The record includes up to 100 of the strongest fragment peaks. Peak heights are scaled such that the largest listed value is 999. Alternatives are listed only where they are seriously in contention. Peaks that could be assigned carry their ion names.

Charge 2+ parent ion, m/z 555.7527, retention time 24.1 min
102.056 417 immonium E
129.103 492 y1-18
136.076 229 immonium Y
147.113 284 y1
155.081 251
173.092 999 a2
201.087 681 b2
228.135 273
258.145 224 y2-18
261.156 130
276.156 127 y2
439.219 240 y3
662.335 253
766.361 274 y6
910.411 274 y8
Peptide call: AEGSPTEYEK
Assignment confidence: very high
Calculated monoisotopic mass: 1109.4877 Da
Matched intensity: 82%
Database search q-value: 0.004
Observed mass: 1109.491 Da
Specificity: one end was not made by the enzyme

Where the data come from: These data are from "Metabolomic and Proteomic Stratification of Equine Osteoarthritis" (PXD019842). The sample analysed here came from Equus caballus. Recorded for this sample: material: synovial fluid; extract: ProteoMiner depleted. Digest: trypsin. Note that the instrument was Q Exactive.